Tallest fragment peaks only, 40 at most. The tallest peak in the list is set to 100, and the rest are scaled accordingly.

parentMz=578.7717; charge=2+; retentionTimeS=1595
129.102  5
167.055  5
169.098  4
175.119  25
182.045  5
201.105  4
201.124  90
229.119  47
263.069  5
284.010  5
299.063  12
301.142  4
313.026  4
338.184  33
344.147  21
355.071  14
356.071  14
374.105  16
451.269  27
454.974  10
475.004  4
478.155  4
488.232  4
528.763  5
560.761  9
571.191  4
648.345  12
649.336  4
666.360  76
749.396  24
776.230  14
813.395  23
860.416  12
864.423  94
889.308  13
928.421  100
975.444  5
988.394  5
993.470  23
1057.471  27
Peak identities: 175.119 -> y1 | 338.184 -> y2 | 451.269 -> y3 | 666.360 -> y5 | 813.395 -> y6 | 928.421 -> y7 | 1057.471 -> y8 | 229.119 -> b2 | 344.147 -> b3 | 648.345 -> y5-H2O | 649.336 -> y5-NH3 | 749.396 -> y6-CH4SO | 864.423 -> y7-CH4SO | 993.470 -> y8-CH4SO | 201.124 -> a2 | 263.069 -> internal DM(ox)
Putative IDs:
1. VEDM(ox)SQLYR 0.99
Molecular formula: C48H77N13O18S | Mass error: +5.0 ppm | Protein match: Protein DBF4 homolog A (DBF4, Q9UBU7) | Species: Homo sapiens | Neutral mass: 1155.529 Da

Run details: Sample organism: Homo sapiens. The proteins were cleaved with trypsin. Which fragmentation method? HCD.